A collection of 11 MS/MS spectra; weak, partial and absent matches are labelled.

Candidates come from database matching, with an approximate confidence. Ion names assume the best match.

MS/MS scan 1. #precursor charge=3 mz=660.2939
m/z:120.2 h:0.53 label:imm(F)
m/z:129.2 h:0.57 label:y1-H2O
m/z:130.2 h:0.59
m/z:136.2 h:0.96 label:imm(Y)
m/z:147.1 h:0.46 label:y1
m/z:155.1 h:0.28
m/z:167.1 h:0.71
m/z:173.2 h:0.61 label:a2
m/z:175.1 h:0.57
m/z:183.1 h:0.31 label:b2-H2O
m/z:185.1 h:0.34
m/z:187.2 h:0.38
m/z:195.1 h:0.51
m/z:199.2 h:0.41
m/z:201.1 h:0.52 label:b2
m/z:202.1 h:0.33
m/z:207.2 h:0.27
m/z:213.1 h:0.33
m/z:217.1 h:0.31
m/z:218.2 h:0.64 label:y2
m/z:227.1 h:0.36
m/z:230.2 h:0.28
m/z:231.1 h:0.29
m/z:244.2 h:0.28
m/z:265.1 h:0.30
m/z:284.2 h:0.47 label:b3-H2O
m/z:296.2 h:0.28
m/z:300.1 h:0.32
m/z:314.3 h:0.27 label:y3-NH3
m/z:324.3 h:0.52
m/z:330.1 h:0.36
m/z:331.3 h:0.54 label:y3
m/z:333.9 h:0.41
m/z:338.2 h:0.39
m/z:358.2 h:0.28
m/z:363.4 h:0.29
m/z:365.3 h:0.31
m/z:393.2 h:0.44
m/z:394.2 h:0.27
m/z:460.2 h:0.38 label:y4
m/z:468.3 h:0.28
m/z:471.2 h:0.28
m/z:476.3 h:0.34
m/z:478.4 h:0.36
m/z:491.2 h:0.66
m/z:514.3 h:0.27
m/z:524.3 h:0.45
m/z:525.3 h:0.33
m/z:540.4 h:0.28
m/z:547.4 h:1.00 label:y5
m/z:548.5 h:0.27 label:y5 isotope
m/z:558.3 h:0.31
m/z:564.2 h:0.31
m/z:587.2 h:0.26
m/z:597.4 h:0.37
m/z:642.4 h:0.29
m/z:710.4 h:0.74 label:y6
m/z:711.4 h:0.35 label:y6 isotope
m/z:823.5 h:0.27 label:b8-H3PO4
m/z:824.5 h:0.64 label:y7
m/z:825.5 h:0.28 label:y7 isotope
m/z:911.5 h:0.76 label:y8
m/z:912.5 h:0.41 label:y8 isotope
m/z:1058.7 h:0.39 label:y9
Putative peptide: LSTEPS[+79.9663]PEFSNYSEIAK (likely, 65%); else LS[+79.9663]TEPSPEFSNYSEIAK (long shot, 20%); else LST[+79.9663]EPSPEFSNYSEIAK (long shot, 10%)
Positional isomers that this scan does not fully resolve.
Species: Mus musculus
Precursor neutral mass: 1977.860 Da

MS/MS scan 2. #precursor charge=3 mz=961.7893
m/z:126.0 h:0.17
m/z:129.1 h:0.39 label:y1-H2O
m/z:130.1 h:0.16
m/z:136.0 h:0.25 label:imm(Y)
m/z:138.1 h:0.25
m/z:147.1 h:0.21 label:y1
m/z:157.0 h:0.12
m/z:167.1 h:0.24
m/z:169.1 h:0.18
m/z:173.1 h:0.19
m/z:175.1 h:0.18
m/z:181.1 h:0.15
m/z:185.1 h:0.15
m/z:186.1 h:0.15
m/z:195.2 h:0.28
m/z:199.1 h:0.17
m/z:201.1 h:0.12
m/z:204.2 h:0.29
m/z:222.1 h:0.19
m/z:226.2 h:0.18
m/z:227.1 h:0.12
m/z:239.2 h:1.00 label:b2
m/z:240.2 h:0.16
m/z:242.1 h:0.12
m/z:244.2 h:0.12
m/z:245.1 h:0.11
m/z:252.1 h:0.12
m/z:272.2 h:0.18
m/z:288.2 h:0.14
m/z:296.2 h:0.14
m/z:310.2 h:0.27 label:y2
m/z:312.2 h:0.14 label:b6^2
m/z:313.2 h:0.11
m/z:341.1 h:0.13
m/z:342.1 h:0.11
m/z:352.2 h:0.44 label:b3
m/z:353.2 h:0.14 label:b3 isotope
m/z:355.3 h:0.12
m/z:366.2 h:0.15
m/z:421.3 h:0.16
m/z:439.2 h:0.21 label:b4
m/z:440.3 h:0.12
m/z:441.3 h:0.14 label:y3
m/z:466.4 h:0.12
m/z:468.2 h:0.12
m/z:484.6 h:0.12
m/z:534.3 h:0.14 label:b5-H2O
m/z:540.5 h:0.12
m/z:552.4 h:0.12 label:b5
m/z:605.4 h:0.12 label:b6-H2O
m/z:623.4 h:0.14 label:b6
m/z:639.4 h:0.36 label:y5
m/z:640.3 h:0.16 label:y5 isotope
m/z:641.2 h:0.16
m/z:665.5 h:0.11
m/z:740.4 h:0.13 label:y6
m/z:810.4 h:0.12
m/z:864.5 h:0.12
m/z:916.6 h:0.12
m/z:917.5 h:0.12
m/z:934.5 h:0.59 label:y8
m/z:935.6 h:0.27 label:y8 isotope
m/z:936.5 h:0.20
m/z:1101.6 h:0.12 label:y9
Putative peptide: THLSLATNEDSSLLGKDS[+79.9663]PPTPTMYK (likely, 80%); else THLSLATNEDSSLLGKDSPPT[+79.9663]PTMYK (long shot, 10%)
Positional isomers that this scan does not fully resolve.
Species: Mus musculus
Precursor neutral mass: 2882.346 Da

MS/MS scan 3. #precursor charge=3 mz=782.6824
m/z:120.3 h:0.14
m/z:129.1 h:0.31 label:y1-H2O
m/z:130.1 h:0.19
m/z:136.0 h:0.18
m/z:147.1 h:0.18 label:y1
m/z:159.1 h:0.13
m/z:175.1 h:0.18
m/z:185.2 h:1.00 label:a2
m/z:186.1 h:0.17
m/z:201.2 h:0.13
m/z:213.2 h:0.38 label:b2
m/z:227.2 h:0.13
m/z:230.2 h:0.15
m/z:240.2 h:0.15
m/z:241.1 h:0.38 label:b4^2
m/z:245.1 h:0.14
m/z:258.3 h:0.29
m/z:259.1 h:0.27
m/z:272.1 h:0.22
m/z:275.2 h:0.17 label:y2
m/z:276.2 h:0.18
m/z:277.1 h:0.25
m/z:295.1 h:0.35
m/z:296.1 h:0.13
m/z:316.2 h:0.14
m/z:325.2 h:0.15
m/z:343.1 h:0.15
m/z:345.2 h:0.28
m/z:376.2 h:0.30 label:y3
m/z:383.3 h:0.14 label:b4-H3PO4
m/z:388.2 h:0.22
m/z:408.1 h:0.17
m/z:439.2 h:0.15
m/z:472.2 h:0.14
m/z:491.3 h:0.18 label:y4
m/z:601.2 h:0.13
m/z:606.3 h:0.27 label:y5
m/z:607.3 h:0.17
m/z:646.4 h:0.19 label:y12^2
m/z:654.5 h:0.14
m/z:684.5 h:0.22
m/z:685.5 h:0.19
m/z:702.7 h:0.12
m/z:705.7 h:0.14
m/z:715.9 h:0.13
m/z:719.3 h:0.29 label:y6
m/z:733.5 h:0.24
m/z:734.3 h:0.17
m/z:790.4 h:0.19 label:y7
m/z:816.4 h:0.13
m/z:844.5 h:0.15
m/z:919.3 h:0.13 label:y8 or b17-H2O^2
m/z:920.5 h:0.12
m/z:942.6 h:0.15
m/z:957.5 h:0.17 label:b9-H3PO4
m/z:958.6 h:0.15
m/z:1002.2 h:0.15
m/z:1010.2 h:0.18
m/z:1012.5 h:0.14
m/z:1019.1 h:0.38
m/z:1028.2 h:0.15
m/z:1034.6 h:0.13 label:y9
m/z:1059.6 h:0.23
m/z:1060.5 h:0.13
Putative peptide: VITS[+79.9663]DRSSEVGTDEALDDTQK (toss-up, 45%); else VIT[+79.9663]SDRSSEVGTDEALDDTQK (toss-up, 40%); else VITSDRSS[+79.9663]EVGTDEALDDTQK (long shot, 5%); else VITSDRS[+79.9663]SEVGTDEALDDTQK (long shot, 5%)
Positional isomers that this scan does not fully resolve.
Species: Mus musculus
Precursor neutral mass: 2345.025 Da

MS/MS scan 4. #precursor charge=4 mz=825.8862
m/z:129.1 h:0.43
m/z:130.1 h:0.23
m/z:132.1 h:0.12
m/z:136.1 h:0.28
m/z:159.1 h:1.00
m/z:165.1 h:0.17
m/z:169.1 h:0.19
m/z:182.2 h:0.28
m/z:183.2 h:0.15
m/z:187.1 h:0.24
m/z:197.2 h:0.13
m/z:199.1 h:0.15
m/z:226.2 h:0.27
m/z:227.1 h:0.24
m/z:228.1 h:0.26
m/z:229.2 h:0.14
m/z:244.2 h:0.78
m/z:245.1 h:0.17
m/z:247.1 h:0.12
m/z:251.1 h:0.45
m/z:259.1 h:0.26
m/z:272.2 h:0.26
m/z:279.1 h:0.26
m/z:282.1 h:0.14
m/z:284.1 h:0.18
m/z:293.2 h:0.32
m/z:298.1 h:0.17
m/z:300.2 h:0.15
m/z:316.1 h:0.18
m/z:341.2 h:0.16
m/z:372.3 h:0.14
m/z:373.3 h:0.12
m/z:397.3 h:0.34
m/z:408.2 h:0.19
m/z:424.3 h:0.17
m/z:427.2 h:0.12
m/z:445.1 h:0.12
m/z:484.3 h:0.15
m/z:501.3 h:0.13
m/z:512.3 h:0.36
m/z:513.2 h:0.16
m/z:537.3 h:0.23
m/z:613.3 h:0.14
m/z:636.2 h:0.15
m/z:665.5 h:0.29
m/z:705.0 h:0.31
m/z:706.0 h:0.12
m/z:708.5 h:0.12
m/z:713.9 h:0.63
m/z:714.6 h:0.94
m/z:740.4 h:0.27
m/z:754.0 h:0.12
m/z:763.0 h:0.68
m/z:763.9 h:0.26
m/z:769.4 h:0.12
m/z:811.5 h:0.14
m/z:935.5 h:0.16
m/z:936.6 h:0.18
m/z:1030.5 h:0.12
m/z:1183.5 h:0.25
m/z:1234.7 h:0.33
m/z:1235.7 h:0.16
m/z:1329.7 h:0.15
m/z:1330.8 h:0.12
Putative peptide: no reliable match
Precursor neutral mass: 3299.516 Da

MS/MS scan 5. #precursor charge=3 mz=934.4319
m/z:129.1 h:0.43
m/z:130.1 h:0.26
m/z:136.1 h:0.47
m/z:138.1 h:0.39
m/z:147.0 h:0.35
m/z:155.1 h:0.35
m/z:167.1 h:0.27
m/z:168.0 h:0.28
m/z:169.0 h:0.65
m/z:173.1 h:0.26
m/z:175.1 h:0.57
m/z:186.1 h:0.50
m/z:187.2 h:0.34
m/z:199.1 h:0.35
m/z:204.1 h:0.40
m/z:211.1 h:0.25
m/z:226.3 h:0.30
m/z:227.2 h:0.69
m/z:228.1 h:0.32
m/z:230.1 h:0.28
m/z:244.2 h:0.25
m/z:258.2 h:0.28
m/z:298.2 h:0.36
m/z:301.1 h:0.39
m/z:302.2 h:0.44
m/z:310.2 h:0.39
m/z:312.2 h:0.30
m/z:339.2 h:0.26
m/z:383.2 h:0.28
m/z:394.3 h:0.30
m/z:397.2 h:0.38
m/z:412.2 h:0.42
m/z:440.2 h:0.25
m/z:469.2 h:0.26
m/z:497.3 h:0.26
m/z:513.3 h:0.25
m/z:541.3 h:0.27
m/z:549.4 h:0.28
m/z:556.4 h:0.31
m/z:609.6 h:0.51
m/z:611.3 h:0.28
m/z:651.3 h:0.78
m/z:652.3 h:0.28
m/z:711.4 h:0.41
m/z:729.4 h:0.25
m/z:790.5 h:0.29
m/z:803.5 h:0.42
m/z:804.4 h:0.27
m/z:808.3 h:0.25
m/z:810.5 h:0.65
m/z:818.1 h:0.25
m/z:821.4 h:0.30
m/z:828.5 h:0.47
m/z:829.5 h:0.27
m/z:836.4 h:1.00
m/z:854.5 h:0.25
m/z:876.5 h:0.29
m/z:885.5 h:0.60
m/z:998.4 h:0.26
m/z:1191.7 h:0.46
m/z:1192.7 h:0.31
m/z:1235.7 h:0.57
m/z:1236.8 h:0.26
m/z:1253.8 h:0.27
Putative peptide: unknown
Precursor neutral mass: 2800.274 Da

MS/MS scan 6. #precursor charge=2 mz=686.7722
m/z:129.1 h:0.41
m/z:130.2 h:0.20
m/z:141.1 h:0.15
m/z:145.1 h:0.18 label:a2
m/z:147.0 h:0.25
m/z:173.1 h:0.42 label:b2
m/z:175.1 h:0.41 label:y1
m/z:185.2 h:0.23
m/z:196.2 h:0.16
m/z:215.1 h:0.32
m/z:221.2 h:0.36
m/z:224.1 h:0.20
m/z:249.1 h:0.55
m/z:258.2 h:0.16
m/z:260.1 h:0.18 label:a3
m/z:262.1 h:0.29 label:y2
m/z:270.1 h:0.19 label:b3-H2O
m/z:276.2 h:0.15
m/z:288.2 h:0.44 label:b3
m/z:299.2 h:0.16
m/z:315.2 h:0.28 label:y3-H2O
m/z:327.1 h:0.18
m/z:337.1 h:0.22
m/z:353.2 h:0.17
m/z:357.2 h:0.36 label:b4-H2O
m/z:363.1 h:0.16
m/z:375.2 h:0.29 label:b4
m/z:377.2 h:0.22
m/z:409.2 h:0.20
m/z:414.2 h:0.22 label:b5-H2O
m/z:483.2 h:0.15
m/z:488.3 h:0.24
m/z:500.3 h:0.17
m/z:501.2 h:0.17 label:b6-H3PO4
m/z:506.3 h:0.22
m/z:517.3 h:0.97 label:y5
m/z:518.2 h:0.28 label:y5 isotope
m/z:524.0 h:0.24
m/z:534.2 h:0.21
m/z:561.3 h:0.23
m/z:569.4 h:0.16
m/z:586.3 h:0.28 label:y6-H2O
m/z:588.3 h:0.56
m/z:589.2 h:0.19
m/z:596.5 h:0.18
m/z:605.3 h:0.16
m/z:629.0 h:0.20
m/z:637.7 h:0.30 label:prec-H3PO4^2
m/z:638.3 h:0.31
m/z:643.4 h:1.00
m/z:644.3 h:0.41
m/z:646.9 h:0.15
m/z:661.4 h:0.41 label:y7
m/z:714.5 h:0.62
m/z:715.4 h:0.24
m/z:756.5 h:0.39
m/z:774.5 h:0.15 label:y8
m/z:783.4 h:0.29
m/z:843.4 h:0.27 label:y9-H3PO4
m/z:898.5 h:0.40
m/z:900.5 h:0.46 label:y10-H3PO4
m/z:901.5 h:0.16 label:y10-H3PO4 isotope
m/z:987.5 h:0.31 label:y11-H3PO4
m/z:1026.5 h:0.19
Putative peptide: DGDSGS[+79.9663]LGSPSASR (toss-up, 55%); else DGDSGSLGS[+79.9663]PSASR (toss-up, 40%)
Positional isomers that this scan does not fully resolve.
Species: Mus musculus
Precursor neutral mass: 1371.530 Da

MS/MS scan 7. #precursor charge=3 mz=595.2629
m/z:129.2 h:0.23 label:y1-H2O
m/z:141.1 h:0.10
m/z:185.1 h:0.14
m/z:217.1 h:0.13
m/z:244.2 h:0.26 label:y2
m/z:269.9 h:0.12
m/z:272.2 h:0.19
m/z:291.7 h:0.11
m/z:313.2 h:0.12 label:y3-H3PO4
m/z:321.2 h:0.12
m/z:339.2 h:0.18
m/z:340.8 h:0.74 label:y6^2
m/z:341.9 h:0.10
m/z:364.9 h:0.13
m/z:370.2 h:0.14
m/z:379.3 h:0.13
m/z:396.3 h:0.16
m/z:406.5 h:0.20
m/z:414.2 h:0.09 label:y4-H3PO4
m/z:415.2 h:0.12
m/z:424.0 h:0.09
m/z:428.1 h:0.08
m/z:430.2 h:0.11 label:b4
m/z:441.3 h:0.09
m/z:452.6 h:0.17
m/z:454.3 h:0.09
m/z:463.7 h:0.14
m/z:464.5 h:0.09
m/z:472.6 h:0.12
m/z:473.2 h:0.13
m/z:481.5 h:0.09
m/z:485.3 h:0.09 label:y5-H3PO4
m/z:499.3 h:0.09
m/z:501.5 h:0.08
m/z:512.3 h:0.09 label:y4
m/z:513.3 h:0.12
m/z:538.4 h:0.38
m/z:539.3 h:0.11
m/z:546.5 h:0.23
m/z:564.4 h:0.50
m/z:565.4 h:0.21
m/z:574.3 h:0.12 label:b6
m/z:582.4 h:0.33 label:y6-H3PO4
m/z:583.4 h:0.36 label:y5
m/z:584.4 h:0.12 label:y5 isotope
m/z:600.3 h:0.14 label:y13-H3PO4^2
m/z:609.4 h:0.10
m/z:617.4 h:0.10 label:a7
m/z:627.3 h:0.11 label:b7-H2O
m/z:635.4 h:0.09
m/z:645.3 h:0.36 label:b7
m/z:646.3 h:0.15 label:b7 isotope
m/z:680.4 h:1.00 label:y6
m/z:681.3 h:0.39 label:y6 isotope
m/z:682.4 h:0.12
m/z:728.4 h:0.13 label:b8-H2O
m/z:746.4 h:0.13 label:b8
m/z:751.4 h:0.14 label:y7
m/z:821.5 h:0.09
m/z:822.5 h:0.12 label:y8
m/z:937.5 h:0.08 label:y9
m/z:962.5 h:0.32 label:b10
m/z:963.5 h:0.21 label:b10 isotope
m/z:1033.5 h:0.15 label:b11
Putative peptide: KEGDGSATTDAAPATS[+79.9663]PK (very likely, 95%)
Modified residues: phosphorylation on S16
Formula: C69H115N20O33P
Theoretical neutral mass: 1782.7673 Da
Species: Mus musculus
Precursor neutral mass: 1782.767 Da

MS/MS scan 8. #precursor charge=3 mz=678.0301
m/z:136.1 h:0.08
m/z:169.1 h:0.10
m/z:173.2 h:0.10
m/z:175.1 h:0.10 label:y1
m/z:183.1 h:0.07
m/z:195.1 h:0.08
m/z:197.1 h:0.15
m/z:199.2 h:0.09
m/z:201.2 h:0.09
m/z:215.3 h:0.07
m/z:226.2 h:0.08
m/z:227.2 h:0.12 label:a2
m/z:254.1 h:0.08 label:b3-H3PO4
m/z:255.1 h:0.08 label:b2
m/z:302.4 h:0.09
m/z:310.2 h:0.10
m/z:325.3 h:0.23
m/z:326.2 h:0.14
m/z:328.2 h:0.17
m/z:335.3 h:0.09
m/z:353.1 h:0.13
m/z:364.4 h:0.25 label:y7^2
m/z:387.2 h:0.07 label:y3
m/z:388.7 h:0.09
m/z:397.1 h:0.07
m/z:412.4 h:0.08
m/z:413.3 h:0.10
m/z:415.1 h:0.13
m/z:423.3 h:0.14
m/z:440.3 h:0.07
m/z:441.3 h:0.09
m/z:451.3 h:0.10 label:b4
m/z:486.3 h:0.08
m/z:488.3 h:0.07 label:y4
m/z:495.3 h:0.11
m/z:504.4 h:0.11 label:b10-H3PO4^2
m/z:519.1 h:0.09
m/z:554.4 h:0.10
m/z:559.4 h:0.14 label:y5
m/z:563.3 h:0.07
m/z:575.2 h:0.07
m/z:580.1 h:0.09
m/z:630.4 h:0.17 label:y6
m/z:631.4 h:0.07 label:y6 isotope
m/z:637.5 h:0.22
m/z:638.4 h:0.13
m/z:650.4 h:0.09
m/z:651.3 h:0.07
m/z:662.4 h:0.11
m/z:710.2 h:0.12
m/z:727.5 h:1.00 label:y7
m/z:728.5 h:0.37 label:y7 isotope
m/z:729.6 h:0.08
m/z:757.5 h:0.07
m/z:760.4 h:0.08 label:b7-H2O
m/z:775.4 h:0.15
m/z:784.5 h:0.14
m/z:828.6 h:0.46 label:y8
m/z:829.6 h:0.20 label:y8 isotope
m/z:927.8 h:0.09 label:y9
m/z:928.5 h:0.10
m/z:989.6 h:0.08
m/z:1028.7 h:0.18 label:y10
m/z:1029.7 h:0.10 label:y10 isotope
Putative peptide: SS[+79.9663]PVPETILTVTPAATVLR (likely, 80%); else S[+79.9663]SPVPETILTVTPAATVLR (long shot, 15%)
Positional isomers that this scan does not fully resolve.
Species: Mus musculus
Precursor neutral mass: 2031.068 Da

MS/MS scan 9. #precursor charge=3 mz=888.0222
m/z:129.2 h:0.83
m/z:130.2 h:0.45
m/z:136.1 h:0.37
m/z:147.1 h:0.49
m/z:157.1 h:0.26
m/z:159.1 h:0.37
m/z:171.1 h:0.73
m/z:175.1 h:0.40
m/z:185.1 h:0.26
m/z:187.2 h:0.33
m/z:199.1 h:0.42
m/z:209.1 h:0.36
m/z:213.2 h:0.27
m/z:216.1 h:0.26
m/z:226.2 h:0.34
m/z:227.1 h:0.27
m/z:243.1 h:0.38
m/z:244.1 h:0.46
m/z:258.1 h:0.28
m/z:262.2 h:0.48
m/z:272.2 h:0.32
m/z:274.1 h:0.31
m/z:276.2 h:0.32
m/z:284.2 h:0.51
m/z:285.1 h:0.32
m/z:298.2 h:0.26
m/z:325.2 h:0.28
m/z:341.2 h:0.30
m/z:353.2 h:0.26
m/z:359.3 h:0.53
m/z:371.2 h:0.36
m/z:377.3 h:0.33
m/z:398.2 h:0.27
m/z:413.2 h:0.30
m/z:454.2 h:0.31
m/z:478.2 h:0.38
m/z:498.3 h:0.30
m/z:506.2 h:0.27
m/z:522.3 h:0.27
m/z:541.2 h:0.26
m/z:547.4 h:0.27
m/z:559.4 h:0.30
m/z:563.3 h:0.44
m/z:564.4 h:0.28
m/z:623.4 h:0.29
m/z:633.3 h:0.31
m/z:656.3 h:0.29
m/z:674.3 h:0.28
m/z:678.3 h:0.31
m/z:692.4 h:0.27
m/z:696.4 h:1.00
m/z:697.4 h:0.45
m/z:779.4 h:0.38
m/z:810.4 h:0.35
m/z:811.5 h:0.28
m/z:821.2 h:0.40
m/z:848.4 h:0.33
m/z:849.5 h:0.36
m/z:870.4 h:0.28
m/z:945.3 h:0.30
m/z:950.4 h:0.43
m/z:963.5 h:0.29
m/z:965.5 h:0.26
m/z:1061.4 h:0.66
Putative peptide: no peptide assigned
Precursor neutral mass: 2661.045 Da

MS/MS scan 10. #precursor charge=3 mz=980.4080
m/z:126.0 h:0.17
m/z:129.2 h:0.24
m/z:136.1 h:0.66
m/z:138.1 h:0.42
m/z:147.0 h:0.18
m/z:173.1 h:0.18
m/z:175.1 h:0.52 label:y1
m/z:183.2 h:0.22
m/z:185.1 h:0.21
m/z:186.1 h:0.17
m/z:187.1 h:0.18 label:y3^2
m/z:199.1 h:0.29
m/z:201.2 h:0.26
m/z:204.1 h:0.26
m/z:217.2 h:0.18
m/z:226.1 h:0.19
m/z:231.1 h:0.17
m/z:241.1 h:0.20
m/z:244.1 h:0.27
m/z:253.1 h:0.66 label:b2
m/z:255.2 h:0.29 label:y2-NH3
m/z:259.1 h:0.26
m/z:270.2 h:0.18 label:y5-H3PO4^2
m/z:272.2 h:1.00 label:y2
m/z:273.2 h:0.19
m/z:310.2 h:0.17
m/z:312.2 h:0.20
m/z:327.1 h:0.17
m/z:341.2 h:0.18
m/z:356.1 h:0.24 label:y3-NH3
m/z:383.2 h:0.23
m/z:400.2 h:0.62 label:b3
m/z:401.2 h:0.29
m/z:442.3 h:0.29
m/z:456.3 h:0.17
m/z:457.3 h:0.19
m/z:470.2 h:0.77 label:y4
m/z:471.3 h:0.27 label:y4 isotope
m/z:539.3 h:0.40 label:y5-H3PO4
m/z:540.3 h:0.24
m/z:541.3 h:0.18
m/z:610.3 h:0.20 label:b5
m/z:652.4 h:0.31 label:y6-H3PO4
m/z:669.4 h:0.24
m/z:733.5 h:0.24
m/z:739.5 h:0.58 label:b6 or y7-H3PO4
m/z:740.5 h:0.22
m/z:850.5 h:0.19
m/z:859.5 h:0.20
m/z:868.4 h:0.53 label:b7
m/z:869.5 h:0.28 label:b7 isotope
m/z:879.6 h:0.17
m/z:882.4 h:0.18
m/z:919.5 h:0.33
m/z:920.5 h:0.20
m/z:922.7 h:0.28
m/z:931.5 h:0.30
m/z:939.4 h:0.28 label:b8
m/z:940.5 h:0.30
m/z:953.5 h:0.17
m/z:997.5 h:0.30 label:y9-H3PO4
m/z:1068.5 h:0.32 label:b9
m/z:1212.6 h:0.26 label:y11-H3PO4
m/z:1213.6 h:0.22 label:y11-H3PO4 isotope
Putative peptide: DHFPIEEAEEEDTSSQEESIS[+79.9663]PTPR (very likely, 95%)
Modified residues: phosphorylation on S21
Formula: C119H180N31O54P
Theoretical neutral mass: 2938.2030 Da
Species: Mus musculus
Precursor neutral mass: 2938.202 Da

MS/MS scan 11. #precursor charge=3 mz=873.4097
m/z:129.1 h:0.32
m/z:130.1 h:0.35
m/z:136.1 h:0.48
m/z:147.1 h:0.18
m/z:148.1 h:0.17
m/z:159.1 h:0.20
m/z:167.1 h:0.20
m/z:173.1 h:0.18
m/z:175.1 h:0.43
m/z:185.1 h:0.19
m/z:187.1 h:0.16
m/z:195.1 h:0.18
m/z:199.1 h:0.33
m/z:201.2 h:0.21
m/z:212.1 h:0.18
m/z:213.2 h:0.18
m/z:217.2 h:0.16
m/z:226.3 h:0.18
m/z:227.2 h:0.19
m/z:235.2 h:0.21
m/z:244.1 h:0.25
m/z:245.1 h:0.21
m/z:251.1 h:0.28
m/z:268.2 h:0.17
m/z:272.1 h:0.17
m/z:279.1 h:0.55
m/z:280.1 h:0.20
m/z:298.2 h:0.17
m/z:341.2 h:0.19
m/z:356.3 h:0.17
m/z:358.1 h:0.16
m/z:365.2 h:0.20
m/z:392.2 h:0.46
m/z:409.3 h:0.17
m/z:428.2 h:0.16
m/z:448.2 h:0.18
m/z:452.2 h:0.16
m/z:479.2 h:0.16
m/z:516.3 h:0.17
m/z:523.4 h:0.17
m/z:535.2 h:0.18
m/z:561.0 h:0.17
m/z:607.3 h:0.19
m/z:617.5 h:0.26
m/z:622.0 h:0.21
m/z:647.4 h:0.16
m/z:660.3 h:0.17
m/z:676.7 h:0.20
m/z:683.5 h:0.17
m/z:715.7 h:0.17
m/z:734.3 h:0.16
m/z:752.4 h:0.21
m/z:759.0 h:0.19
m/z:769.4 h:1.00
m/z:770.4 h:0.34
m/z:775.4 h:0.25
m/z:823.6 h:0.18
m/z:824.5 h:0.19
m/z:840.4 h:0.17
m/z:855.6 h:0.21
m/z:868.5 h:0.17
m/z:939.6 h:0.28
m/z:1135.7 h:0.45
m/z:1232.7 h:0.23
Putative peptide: unidentified
Precursor neutral mass: 2617.207 Da

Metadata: The material is from Mus musculus. Mass spectrometer: Orbitrap Fusion Lumos. Fragment m/z values are accurate only to about 0.5.